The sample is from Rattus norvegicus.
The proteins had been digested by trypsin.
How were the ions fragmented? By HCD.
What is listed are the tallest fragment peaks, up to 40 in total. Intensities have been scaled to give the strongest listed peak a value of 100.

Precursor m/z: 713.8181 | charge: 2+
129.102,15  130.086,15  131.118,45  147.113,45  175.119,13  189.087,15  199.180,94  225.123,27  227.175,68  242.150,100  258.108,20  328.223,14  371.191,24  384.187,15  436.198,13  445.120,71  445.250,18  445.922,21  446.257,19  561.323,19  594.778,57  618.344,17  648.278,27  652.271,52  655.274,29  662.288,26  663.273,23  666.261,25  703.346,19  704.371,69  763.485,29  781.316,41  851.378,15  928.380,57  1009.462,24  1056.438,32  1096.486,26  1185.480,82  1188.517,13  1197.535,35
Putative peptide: LQEQFESETC[Carbamidomethyl]R
Probability correct: 0.99
Modifications: carbamidomethylation on C10
Molecular formula: C58H91N17O23S
Bond coverage: 7 of 10
Neutral mass: 1425.622 Da
Fragment matches: 175.119 [y1]; 225.123 [b2-NH3]; 242.150 [b2]; 371.191 [b3]; 436.198 [y3]; 652.271 [y5]; 781.316 [y6]; 928.380 [y7]; 1056.438 [y8]; 1185.480 [y9]